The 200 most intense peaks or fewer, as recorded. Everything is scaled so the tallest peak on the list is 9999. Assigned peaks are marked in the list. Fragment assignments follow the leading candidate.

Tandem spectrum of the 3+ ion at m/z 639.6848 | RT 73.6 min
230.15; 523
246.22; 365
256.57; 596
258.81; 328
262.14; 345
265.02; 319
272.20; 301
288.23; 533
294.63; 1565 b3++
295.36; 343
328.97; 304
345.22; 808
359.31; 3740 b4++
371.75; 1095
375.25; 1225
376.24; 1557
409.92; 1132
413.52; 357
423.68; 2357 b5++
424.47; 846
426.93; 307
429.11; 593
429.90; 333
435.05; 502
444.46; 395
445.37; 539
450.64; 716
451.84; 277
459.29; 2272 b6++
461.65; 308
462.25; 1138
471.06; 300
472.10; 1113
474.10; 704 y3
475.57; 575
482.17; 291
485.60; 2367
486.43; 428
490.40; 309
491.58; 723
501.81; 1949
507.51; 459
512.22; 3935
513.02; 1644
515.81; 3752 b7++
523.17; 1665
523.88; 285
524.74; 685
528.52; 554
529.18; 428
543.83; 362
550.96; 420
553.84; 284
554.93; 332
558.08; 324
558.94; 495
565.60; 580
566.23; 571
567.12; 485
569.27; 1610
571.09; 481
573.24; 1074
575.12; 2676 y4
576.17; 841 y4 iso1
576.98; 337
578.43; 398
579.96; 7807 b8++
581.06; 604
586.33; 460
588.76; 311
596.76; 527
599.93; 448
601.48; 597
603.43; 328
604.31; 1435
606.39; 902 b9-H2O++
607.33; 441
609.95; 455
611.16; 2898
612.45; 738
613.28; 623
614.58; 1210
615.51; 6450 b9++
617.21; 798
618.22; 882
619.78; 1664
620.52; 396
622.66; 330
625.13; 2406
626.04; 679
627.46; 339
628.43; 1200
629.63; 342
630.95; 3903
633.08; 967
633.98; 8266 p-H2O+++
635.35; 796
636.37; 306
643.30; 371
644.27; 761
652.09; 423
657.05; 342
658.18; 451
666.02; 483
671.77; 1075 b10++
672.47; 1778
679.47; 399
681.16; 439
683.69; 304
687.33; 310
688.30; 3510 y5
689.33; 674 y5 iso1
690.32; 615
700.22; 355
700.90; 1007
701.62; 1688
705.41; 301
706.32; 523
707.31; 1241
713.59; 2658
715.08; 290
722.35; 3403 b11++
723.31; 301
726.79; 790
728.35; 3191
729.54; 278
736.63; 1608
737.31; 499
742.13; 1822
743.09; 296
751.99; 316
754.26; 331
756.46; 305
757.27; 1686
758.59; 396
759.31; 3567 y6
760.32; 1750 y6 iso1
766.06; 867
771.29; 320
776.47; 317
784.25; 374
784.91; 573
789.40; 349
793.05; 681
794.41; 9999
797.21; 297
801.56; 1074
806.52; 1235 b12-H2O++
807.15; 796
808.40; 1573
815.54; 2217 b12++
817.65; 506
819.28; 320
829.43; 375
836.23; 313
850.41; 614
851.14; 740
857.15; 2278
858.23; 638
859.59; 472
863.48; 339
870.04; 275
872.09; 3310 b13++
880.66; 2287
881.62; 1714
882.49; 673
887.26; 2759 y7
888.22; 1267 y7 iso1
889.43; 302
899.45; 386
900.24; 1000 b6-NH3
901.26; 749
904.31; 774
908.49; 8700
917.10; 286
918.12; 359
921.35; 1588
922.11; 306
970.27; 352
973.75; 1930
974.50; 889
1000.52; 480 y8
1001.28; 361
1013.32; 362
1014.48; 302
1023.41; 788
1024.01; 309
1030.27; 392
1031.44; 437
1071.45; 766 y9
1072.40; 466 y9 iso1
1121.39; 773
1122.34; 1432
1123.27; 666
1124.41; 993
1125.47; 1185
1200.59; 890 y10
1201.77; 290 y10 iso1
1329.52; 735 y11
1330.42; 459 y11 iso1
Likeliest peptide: (tmt)-SRDEEALQALTWLR 99%
Modifications: a TMT 6/10/11-plex tag on the N-terminus
Chemical formula: C81[13C]4H138N23[15N]O26
Calculated mass: 1916.0319 Da
Mass error: +0.4 ppm
Matched intensity: 33%
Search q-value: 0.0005
Precursor neutral mass: 1916.033 Da

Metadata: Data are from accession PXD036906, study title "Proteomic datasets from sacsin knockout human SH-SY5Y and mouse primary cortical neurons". This sample is of Mus musculus origin. Digested with trypsin. Fragmentation by CID. Low-resolution MS/MS; allow 0.5 m/z on fragment masses.